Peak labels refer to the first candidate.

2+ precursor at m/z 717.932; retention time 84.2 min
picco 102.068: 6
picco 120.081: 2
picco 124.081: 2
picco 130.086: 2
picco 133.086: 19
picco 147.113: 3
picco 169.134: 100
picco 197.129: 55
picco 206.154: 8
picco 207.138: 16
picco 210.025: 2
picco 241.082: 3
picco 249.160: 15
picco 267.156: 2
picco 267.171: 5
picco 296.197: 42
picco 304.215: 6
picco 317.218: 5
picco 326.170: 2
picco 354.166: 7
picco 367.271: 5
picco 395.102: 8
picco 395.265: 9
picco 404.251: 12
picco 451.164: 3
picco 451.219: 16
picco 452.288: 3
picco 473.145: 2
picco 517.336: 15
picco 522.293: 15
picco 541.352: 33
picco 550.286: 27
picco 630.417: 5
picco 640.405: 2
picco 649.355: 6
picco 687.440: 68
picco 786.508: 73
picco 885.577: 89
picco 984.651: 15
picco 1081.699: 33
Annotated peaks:
130.086 → y1-NH3
147.113 → y1
169.134 → internal-PV-CO
197.129 → internal-PV
241.082 → b2
296.197 → internal-PVV
317.218 → y3
326.170 → a3
354.166 → b3
395.265 → internal-PVVV
404.251 → y4
451.219 → b4
452.288 → internal-PVVVG
517.336 → y5
522.293 → a5
541.352 → y11^2
550.286 → b5
630.417 → y6
649.355 → b6
687.440 → y7
786.508 → y8
885.577 → y9
984.651 → y10
1081.699 → y11
Possible identities:
1) (-17.03)-QEIPVVVGILSGLK | 0.99
Elemental formula: C67H115N15O19
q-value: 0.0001
Protein's organism: Synechocystis sp.

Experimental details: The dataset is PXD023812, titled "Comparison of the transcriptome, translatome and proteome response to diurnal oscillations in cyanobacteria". This one is from Synechocystis sp. PCC 6803 substr. GT-I. Sample conditions: strain: PCC 6803 substrain GT-I; material: cells; medium: BG-11; setting: turbidostat photobioreactor, artificial day-night light regime, 7% CO2. The protease here was trypsin. Instrument and fragmentation method: Q Exactive HF, HCD.